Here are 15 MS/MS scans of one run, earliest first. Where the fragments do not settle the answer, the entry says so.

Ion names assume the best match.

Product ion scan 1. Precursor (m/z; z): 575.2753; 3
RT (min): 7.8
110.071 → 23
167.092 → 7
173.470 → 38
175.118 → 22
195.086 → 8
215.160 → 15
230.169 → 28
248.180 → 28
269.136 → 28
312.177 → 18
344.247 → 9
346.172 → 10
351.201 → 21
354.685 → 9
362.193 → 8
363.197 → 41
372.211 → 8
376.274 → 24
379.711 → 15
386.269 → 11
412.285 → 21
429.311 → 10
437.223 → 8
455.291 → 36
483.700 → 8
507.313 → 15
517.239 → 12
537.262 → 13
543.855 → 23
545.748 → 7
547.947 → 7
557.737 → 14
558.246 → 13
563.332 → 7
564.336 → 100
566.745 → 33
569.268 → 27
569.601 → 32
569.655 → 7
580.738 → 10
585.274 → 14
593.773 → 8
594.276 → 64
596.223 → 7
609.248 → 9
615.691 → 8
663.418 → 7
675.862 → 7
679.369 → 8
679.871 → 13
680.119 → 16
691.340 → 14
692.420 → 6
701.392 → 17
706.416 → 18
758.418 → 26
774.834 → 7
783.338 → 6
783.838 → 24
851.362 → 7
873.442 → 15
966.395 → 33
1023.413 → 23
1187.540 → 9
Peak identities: imm H at 110.071, int GH-CO at 167.092, int GH at 195.086, intact tag at 230.169, b2(2+) at 269.136, b4(2+) at 346.172, y4(2+) at 351.201, y1 at 376.274, y5(2+) at 379.711, b1 at 386.269, y6(2+) at 437.223, b6(2+) at 483.700, y2 at 507.313, y7(2+) at 517.239, b2 at 537.262, y8(2+) at 545.748, y3 at 564.336, precursor-H2O(3+) at 569.268, precursor-NH3(3+) at 569.601, b8(2+) at 580.738, y9-H2O(2+) at 585.274, y9(2+) at 594.276, b9(2+) at 609.248, b4 at 691.340, y4 at 701.392, y5 at 758.418, b5 at 851.362, y6 at 873.442, b6 at 966.395, b7 at 1023.413, y9 at 1187.540
Peptide candidates: {"(+229.16)-RC(+47.98)PGC(+57.02)DGHGMK(+229.16)": "90%"}
Elemental formula: C62[13C]8H116N20[15N]2O22S3
Precursor error: +2.0 ppm
Measured neutral mass: 1722.804 Da

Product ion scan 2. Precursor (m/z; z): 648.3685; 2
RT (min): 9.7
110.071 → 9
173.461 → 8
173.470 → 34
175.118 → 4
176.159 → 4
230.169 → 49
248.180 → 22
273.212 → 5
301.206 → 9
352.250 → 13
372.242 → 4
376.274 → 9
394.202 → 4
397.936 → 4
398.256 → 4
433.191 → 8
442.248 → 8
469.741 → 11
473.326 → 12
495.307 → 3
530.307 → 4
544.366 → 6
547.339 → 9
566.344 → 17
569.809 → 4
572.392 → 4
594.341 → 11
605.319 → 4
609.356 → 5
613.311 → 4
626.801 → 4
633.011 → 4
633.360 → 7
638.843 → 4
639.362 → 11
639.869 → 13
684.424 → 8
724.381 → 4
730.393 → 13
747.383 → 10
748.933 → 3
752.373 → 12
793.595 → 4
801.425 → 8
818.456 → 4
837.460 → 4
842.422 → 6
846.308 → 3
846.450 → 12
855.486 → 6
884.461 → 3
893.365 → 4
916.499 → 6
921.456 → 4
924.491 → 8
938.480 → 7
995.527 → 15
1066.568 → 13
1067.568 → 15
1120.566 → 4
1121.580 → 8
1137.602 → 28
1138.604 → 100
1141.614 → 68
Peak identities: intact tag at 230.169, a1 at 273.212, b1 at 301.206, b2 at 372.242, y1 at 376.274, y2 at 473.326, b4 at 530.307, y3 at 544.366, precursor-H2O(2+) at 639.362, precursor-H2O(2+) isotope at 639.869, a6 at 724.381, b6 at 752.373, y6 at 837.460, y7 at 924.491, y8 at 995.527
Peptide candidates: {"(+229.16)-AASAAEAPK(+229.16) plus a sodium ion in place of a proton (+21.982 Da), site not determined": "75%", "something else": "25%"}
Measured neutral mass: 1294.722 Da

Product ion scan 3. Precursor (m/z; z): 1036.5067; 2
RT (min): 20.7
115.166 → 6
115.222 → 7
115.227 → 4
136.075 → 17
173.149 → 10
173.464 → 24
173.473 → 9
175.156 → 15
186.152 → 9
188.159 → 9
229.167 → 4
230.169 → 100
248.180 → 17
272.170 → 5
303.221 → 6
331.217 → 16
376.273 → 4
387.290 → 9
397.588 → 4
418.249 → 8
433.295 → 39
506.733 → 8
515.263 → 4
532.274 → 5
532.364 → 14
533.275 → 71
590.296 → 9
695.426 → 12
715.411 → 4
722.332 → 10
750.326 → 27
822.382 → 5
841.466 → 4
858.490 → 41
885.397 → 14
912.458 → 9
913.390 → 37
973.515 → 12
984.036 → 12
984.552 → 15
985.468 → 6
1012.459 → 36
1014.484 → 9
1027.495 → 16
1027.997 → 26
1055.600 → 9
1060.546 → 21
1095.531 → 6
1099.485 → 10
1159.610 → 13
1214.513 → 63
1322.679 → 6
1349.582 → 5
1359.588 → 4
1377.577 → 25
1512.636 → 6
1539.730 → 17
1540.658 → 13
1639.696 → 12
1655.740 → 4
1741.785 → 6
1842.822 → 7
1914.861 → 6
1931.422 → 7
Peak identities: none made
Peptide candidates: no reliable match
Measured neutral mass: 2070.999 Da

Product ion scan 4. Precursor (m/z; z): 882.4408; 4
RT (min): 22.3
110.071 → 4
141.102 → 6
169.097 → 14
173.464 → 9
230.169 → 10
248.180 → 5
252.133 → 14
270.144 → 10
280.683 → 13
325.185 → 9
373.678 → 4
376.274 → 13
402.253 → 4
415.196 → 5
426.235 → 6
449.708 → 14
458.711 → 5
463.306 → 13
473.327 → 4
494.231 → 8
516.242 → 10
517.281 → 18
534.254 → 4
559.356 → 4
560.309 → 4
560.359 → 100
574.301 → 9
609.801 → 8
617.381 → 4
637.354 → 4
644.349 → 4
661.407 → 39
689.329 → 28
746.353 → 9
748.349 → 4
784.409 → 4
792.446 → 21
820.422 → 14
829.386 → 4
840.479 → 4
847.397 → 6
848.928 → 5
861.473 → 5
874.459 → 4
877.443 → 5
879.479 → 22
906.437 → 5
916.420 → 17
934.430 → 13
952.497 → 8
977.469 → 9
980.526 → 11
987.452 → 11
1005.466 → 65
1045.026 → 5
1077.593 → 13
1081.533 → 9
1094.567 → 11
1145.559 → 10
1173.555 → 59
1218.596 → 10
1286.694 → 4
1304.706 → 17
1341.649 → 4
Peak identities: int AP-CO at 141.102, int AP at 169.097, intact tag at 230.169, int PAT-H2O at 252.133, int PAT at 270.144, y3(2+) at 280.683, int PLN at 325.185, y1 at 376.274, b2 at 402.253, int NTPL at 426.235, y2 at 463.306, b3 at 517.281, int PATYT at 534.254, y3 at 560.359, b4 at 574.301, y10-NH3(2+) at 644.349, y4 at 661.407, y5 at 792.446, b7-NH3 at 829.386, y6-H2O at 861.473, y6 at 879.479, b8-NH3 at 916.420, y7 at 980.526, b9-NH3 at 987.452, y8 at 1094.567, y10-H2O at 1286.694, y10 at 1304.706
Peptide candidates: {"(+229.16)-TAN(+0.98)GNGTSAPAPATYTVDSNTPLNTSMTPSK(+229.16) isolated at M+1": "90%"}
Elemental formula: C143[13C]8H243N37[15N]2O55S
Measured neutral mass: 3525.734 Da (M+1 peak)

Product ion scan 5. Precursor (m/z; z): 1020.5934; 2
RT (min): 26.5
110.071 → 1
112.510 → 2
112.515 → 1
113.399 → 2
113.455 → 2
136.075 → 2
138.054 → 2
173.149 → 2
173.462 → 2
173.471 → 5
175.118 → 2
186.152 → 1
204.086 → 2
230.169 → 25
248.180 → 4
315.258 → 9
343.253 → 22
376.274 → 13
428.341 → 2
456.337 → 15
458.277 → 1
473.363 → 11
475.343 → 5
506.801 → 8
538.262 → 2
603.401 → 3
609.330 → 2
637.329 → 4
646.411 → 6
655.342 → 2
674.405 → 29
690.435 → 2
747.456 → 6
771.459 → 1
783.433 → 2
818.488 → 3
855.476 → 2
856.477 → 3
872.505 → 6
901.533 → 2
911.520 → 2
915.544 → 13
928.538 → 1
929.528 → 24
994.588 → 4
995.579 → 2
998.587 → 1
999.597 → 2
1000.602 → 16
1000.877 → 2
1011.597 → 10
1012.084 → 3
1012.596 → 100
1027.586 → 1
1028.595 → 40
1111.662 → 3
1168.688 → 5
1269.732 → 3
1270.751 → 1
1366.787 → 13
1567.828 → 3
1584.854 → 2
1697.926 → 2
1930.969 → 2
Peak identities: intact tag at 230.169, a1 at 315.258, b1 at 343.253, y1 at 376.274, a2 at 428.341, b2 at 456.337, y7(2+) at 458.277, y2 at 475.343, y8(2+) at 506.801, int PPAGSQ at 538.262, y3 at 603.401, a3 at 646.411, b3 at 674.405, y4 at 690.435, y5 at 747.456, b4 at 771.459, y6 at 818.488, b5 at 872.505, a6 at 901.533, b6-H2O at 911.520, y7 at 915.544, b6 at 929.528, y8-H2O at 994.588, y8-NH3 at 995.579, a7 at 1000.602, precursor-H2O(2+) at 1011.597, precursor-NH3(2+) at 1012.084, y8 at 1012.596, b7 at 1028.595, y9 at 1111.662, y10 at 1168.688, y11 at 1269.732, y12 at 1366.787, y13-NH3 at 1567.828, y13 at 1584.854, y14 at 1697.926
Peptide candidates: {"(+229.16)-IIW(+31.99)PTGVPPAGSQVK(+229.16)": "90%"}
Elemental formula: C89[13C]8H156N20[15N]2O25
Precursor error: -4.8 ppm
Measured neutral mass: 2039.172 Da

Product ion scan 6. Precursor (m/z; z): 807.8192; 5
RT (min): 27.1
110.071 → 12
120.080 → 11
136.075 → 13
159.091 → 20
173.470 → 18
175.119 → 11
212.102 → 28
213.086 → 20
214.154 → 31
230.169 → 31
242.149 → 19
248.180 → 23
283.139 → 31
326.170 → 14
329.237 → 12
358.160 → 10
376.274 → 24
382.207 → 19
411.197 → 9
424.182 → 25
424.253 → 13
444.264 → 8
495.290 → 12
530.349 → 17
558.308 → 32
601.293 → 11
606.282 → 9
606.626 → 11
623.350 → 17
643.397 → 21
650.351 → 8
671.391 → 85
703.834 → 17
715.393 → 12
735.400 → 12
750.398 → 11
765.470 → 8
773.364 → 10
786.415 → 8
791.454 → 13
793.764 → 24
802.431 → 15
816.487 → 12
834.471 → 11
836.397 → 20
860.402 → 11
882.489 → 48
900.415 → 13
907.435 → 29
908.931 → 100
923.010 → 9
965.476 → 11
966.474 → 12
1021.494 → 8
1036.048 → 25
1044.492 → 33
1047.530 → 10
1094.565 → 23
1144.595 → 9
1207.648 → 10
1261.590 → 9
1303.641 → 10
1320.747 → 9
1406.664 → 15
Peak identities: imm H at 110.071, imm F at 120.080, imm Y at 136.075, y1 at 175.119, int PN at 212.102, int PD at 213.086, int LQ-CO at 214.154, intact tag at 230.169, int LQ at 242.149, int PGQ at 283.139, int PDL at 326.170, b1 at 329.237, int PGQV at 382.207, int PGGQA at 411.197, int PNPD at 424.182, b2 at 444.264, int PGQVL at 495.290, b3 at 558.308, int PGQVLQ at 623.350, a4 at 643.397, int PNPDLI at 650.351, b4 at 671.391, y14(2+) at 703.834, y9 at 836.397, y18(2+) at 860.402, b6 at 882.489, y19-NH3(2+) at 900.415, y10 at 907.435, y19(2+) at 908.931, y20(2+) at 965.476, y11 at 1044.492, b8 at 1094.565, b9 at 1207.648, y14 at 1406.664
Peptide candidates: {"(+229.16)-VN(+0.98)NIPNPDLIYPGQVLQIPGGQAPQHHAGGNFGASAR": "85%", "something else": "15%"}
Elemental formula: C176[13C]4H277N52[15N]O53
Precursor error: -2.9 ppm
Measured neutral mass: 4034.060 Da

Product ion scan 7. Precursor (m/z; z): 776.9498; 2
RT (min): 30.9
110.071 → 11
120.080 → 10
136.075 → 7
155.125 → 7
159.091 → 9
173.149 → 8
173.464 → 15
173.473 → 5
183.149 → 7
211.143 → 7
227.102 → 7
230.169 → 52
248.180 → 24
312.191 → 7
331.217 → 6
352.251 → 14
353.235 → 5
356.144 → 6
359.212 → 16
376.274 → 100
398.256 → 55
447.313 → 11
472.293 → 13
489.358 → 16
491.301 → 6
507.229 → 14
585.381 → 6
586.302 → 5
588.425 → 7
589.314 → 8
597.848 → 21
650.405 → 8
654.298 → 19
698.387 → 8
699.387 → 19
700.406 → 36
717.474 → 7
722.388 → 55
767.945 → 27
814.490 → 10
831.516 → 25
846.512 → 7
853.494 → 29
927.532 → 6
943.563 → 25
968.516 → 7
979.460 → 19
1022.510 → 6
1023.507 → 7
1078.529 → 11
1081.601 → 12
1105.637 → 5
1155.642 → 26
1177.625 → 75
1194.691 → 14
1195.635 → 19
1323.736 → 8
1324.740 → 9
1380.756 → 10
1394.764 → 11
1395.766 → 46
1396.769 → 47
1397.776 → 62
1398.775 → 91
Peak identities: intact tag at 230.169, a1 at 331.217, b1 at 359.212, y1 at 376.274, b2 at 472.293, b3 at 585.381, y8(2+) at 597.848, b4 at 700.406, precursor-H2O(2+) at 767.945, y5 at 853.494, b6 at 927.532, y6 at 968.516, y7 at 1081.601, b8 at 1177.625, y8 at 1194.691
Peptide candidates: {"(+229.16)-ELIDQVLDK(+229.16), carrying a sodium ion in place of a proton (+21.982 Da) at an undetermined site": "90%"}
Measured neutral mass: 1551.885 Da

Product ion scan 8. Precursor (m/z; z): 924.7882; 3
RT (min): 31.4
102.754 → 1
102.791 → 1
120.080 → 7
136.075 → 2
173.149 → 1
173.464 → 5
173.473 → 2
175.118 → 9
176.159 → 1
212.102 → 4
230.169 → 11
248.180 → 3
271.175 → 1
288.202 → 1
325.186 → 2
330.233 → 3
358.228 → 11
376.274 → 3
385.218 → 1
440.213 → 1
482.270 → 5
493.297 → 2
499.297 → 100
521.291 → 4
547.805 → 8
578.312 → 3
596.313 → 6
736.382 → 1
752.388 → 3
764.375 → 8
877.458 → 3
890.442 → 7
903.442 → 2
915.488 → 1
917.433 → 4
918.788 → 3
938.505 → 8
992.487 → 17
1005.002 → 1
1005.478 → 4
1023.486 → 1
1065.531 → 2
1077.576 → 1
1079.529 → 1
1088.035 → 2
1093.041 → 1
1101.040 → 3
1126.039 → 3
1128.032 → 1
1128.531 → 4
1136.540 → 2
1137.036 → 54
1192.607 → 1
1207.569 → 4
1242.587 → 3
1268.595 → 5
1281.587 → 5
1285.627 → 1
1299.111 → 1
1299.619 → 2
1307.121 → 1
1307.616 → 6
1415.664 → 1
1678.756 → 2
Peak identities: imm F at 120.080, imm Y at 136.075, y1 at 175.118, int PN at 212.102, intact tag at 230.169, y2-NH3 at 271.175, y2 at 288.202, int PNL at 325.186, a1 at 330.233, b1 at 358.228, y3-NH3 at 385.218, int PNLD at 440.213, y4-NH3 at 482.270, a2 at 493.297, y4 at 499.297, b2 at 521.291, y9(2+) at 547.805, b3 at 578.312, y5-H2O at 596.313, a5 at 736.382, y12(2+) at 752.388, b5 at 764.375, b6 at 877.458, y14(2+) at 890.442, b13(2+) at 917.433, precursor-NH3(3+) at 918.788, y8 at 938.505, b7 at 992.487, y9-NH3 at 1077.576, b16(2+) at 1079.529, y19(2+) at 1126.039, b17-H2O(2+) at 1128.032, b17-NH3(2+) at 1128.531, b17(2+) at 1137.036, y10-NH3 at 1192.607, y20(2+) at 1207.569, b19(2+) at 1242.587, b9 at 1268.595, b10 at 1415.664
Peptide candidates: {"(+229.16)-QYGGELDFEFFDRPNLDPNIR isolated at M+1": "99%"}
Elemental formula: C123[13C]4H184N31[15N]O38
Measured neutral mass: 2771.343 Da (M+1 peak)

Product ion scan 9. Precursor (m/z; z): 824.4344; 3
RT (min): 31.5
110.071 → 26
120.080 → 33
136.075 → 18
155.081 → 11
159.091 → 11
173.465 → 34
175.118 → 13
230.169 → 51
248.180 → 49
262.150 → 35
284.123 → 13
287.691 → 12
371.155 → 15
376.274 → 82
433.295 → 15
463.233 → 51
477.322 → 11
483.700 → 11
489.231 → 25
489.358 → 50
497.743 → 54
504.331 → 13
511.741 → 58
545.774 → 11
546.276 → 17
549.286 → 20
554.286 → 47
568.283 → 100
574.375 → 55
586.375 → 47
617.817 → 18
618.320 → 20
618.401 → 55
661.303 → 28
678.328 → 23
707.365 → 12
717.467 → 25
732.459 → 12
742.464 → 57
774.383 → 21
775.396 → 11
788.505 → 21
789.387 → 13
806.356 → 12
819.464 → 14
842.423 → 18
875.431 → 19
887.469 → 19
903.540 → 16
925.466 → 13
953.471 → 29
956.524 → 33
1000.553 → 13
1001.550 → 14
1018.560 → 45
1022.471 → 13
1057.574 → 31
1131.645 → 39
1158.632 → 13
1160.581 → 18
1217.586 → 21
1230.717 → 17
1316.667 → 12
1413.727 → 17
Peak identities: imm H at 110.071, imm F at 120.080, y1 at 175.118, intact tag at 230.169, y2 at 262.150, int PSAD at 371.155, b4 at 586.375, y5 at 661.303, y12(2+) at 707.365, y6 at 774.383, y7 at 887.469, b8 at 956.524, y8 at 1000.553, y8 isotope at 1001.550, b9 at 1057.574, y9 at 1160.581, y11 at 1316.667, y12 at 1413.727
Peptide candidates: {"(+229.16)-VVSAPSADTPGVC(+57.02)LLLHFDSR isolated at M+1": "99%"}
Elemental formula: C106[13C]4H177N28[15N]O33S
Measured neutral mass: 2470.281 Da (M+1 peak)

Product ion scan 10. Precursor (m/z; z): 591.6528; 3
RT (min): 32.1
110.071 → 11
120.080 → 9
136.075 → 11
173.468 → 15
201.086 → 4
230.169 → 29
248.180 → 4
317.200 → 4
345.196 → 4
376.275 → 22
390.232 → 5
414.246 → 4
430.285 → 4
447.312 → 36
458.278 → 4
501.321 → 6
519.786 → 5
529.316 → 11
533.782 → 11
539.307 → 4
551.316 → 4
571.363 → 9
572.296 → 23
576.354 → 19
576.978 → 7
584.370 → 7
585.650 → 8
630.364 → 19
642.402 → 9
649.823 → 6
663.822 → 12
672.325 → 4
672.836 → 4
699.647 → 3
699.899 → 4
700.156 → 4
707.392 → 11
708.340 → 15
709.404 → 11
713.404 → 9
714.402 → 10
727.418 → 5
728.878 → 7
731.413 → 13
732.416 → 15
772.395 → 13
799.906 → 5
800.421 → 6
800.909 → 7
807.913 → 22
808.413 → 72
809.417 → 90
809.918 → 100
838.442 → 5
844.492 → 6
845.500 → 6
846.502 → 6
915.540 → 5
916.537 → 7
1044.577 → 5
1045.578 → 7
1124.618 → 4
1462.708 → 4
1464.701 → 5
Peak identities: intact tag at 230.169, b1 at 317.200, y4-H2O(2+) at 345.196, y1 at 376.275, b2 at 430.285, y2 at 447.312, b3 at 501.321, y8(2+) at 572.296, y3 at 576.354, precursor-H2O(3+) at 585.650, b4 at 630.364, y10-NH3(2+) at 663.822, y4 at 707.392, b5-H2O at 713.404, y11(2+) at 728.878, b5 at 731.413, b6 at 844.492, b7 at 915.540
Peptide candidates: {"(+229.16)-SIAETLAEMEAK(+229.16), carrying a sodium ion in place of a proton (+21.982 Da) at an undetermined site": "90%"}
Measured neutral mass: 1771.937 Da

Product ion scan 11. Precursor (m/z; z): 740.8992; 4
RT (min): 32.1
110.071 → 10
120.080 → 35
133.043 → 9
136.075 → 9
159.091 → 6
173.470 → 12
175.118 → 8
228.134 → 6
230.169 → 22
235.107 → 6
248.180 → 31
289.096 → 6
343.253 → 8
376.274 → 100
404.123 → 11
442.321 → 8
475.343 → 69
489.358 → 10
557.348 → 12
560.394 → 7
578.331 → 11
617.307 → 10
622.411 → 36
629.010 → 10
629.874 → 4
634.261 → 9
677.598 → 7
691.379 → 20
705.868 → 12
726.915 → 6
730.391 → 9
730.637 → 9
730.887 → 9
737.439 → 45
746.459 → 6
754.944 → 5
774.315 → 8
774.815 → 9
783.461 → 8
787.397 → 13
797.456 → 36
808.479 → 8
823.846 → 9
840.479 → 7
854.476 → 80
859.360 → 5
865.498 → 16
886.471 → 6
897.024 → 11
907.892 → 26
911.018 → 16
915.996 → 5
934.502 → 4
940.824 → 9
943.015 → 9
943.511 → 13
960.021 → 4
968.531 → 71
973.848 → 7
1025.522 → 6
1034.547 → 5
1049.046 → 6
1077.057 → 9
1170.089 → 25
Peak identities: imm F at 120.080, imm C(cam) at 133.043, int LN at 228.134, intact tag at 230.169, int C(+57.02)GA at 289.096, b1 at 343.253, y1 at 376.274, int DC(+57.02)GA at 404.123, b2 at 442.321, y2 at 475.343, b3 at 557.348, b8(2+) at 578.331, y3 at 622.411, b10(2+) at 691.379, y4 at 737.439, b5 at 787.397, b12(2+) at 797.456, y5 at 808.479, b13(2+) at 854.476, y6 at 865.498, b6 at 886.471, b14(2+) at 911.018, b15-NH3(2+) at 960.021, b15(2+) at 968.531, y7 at 1025.522, b17(2+) at 1077.057, b19(2+) at 1170.089
Peptide candidates: {"(+229.16)-IVN(+0.98)DDVLRPEVLNLDC(+57.02)GADFVK(+229.16)": "99%"}
Elemental formula: C125[13C]8H216N30[15N]2O41S
Precursor error: -1.8 ppm
Measured neutral mass: 2959.568 Da

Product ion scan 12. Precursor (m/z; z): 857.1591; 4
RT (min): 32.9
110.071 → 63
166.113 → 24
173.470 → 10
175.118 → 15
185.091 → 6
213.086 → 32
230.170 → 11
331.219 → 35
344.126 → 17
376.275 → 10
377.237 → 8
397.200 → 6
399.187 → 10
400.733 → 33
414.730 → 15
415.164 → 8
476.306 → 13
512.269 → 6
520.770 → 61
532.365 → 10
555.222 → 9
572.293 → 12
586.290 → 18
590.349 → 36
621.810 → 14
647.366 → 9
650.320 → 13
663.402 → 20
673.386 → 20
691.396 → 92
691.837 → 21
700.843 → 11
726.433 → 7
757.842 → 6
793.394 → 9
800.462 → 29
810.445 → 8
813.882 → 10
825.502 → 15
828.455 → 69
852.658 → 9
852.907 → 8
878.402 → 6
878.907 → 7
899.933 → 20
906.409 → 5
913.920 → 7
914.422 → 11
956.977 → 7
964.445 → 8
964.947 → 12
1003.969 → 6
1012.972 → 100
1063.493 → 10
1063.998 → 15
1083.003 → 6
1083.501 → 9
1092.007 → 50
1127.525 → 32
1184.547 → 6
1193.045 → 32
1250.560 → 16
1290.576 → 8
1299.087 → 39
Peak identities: imm H at 110.071, y2(2+) at 166.113, y1 at 175.118, int PD-CO at 185.091, int PD at 213.086, intact tag at 230.170, y2 at 331.219, int PDM at 344.126, b1 at 377.237, y6(2+) at 397.200, int PTAE at 399.187, b5(2+) at 414.730, int PDMA at 415.164, b2 at 476.306, int PTAEI at 512.269, b7(2+) at 520.770, b8(2+) at 586.290, b3 at 590.349, b9(2+) at 621.810, b10(2+) at 650.320, a4 at 663.402, b4-H2O at 673.386, b4 at 691.396, b11-H2O(2+) at 691.837, b11(2+) at 700.843, y6 at 793.394, a5 at 800.462, b5-H2O at 810.445, y13(2+) at 813.882, b5 at 828.455, precursor-NH3(4+) at 852.658, precursor-NH3(4+) isotope at 852.907, y14(2+) at 878.402, y14(2+) isotope at 878.907, b15(2+) at 899.933, y15(2+) at 913.920, y15(2+) isotope at 914.422, y16(2+) at 964.445, y16(2+) isotope at 964.947, y17-H2O(2+) at 1003.969, y17(2+) at 1012.972, y18(2+) at 1063.493, y18(2+) isotope at 1063.998, y19-H2O(2+) at 1083.003, y19-NH3(2+) at 1083.501, y19(2+) at 1092.007, y20(2+) at 1127.525, y21(2+) at 1193.045, y22(2+) at 1250.560, y23-NH3(2+) at 1290.576, y23(2+) at 1299.087
Peptide candidates: {"(+229.16)-FVNTHPDMAGTPTAEIMSEMLEFEADRR isolated at M+1": "99%"}
Elemental formula: C144[13C]4H231N38[15N]O48S3
Measured neutral mass: 3424.607 Da (M+1 peak)

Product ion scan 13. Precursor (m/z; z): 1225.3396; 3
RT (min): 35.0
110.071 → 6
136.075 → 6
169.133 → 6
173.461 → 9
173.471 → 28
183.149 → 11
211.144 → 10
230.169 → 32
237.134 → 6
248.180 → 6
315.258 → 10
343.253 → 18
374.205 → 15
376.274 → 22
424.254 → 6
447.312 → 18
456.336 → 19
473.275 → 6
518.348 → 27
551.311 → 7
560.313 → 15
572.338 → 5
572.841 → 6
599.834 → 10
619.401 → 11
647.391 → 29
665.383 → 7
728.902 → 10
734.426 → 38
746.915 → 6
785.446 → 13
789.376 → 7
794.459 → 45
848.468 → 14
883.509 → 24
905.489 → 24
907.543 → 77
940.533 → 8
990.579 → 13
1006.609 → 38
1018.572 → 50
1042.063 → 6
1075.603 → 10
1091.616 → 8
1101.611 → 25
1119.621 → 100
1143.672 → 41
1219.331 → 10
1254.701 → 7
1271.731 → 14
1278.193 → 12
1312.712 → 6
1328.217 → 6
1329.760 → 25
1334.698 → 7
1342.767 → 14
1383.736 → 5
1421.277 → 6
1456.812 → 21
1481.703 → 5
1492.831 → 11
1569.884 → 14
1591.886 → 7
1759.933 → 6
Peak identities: imm H at 110.071, imm Y at 136.075, int PI-CO at 183.149, int PI at 211.144, intact tag at 230.169, int HV at 237.134, a1 at 315.258, b1 at 343.253, int PIY at 374.205, y1 at 376.274, int NPVL at 424.254, y2 at 447.312, b2 at 456.336, int PIYV at 473.275, y3 at 518.348, y8(2+) at 572.338, y8(2+) isotope at 572.841, b3 at 619.401, y4 at 647.391, y11(2+) at 728.902, b4 at 734.426, y12(2+) at 785.446, y5 at 794.459, b5 at 848.468, y14(2+) at 883.509, b6 at 905.489, y6 at 907.543, y15(2+) at 940.533, a7 at 990.579, y7 at 1006.609, b7 at 1018.572, b8-H2O at 1101.611, b8 at 1119.621, y8 at 1143.672, precursor-NH3(3+) at 1219.331, y9-NH3 at 1254.701, y9 at 1271.731, y22(2+) at 1328.217, b10 at 1329.760, y10 at 1342.767, b23(2+) at 1383.736, y11 at 1456.812, b11 at 1492.831, y12 at 1569.884, b12 at 1591.886
Peptide candidates: {"(+229.16)-ILYDNGLTPIYVSDNPVLNAQHVLFEAAK(+229.16) isolated at M+1": "99%"}
Elemental formula: C164[13C]8H268N38[15N]2O48
Measured neutral mass: 3672.997 Da (M+1 peak)

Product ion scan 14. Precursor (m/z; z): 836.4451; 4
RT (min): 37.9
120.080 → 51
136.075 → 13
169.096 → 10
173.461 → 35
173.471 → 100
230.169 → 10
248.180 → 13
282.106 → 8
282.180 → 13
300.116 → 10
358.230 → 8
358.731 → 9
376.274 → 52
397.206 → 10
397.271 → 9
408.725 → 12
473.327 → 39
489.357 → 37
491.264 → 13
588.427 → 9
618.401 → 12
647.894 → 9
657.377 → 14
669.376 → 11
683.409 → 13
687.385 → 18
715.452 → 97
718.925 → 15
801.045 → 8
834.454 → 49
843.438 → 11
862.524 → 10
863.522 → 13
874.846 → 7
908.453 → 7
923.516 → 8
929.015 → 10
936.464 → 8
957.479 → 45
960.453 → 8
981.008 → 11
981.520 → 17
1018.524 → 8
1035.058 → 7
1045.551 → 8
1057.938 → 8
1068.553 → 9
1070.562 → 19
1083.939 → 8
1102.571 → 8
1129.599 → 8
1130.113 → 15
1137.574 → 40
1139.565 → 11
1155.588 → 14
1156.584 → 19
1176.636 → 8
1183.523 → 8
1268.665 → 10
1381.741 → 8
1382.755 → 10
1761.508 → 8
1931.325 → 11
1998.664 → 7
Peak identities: imm F at 120.080, int PA at 169.096, intact tag at 230.169, int LPA at 282.180, y4(2+) at 358.230, y4(2+) isotope at 358.731, y1 at 376.274, y2 at 489.357, y3 at 618.401, b5-H2O at 669.376, b5 at 687.385, y4 at 715.452, b6 at 834.454, y5 at 862.524, y5 isotope at 863.522, y15(2+) at 981.008, b7 at 981.520, b8 at 1068.553, b9-H2O at 1137.574, b9 at 1155.588, b9 isotope at 1156.584, y8 at 1176.636, b10 at 1268.665, b11 at 1381.741, b11 isotope at 1382.755
Peptide candidates: {"(+229.16)-AEIGSFFSSILPALVEQM(+15.99)GEQFPELK(+229.16) isolated at M+1": "95%"}
Elemental formula: C148[13C]8H243N31[15N]2O45S
Measured neutral mass: 3341.751 Da (M+1 peak)

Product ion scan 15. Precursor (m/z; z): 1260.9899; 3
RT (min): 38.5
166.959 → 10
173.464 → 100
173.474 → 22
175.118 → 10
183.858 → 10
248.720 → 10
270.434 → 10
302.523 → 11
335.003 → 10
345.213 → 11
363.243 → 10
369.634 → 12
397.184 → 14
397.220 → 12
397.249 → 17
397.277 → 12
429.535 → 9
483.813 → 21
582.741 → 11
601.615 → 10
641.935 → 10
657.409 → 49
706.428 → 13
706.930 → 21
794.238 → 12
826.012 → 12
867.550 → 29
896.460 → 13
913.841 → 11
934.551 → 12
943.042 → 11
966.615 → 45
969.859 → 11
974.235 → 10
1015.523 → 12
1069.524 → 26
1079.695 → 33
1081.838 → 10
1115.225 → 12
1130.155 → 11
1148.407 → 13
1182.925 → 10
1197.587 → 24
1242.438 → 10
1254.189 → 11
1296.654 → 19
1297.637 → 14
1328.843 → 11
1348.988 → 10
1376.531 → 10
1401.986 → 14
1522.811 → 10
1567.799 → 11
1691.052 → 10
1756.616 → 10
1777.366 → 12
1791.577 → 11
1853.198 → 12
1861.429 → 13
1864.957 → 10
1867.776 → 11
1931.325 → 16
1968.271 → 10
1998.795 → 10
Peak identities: y1 at 175.118, b4 at 657.409, b6 at 867.550, b7 at 966.615, y10 at 1069.524, b8 at 1079.695, y11 at 1197.587, y12 at 1296.654, y15 at 1567.799
Peptide candidates: {"(+229.16)-IQSVPLVIGQFMEAIDQN(+0.98)TGIVQSSTGSNYVVR": "65%", "(+229.16)-IQSVPLVIGQFMEAIDQ(+0.98)NTGIVQSSTGSNYVVR": "15%", "(+229.16)-IQSVPLVIGQFMEAIDQNTGIVQSSTGSNYVVR isolated at M+1": "5%", "something else": "15%"}
A deamidated peptide is hard to tell from a heavier isotope of the unmodified one.
Measured neutral mass: 3779.948 Da

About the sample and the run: The sample was taken from Thermochaetoides thermophila. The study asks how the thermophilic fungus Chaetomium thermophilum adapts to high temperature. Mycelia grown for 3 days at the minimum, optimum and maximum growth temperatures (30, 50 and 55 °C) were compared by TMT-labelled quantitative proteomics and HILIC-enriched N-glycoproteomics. Sample conditions: strain: CGMCC 3.17990; material: mycelium; medium: CCM medium; time: 3 days growth; temperature: 30, 50 and 55 °C mixed in one TMT set; fraction: 14. The protein sample was treated with trypsin for digestion. These are HCD spectra acquired on Q Exactive Plus.